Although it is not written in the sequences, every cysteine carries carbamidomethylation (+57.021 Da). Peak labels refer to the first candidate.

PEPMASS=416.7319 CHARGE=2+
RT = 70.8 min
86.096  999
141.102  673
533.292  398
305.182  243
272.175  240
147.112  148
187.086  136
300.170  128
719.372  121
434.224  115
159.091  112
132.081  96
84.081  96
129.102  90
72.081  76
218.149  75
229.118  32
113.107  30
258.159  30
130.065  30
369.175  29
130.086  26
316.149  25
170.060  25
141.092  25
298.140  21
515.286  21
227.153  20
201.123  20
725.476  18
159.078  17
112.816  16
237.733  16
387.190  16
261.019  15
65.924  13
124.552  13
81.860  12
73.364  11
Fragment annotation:
147.112 → y(1) +K
218.149 → y(2) +A
305.182 → y(3) +S
434.224 → y(4) +E
533.292 → y(5) +V
719.372 → y(6) +W
300.170 → b(2) +LW
129.102 → y(1)-H2O
130.086 → y(1)-NH3
201.123 → y(2)-NH3
515.286 → y(5)-H2O
272.175 → a(2)
229.118 → internal VE
298.140 → internal VES-H2O
316.149 → internal VES
72.081 → immonium V
84.081 → immonium K-NH3
86.096 → immonium L/I
159.091 → immonium W
Proposed sequence: LWVESAK (high)
Modified residues: none; Theoretical neutral mass: 831.4491 Da; Precursor error: +0.2 ppm; Matched intensity: 71%; Cleavages seen: 6 of 6; Residues whose order the peaks leave open: none

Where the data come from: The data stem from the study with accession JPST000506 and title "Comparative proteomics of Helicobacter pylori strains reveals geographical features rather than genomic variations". The peptides come from proteins digested with trypsin.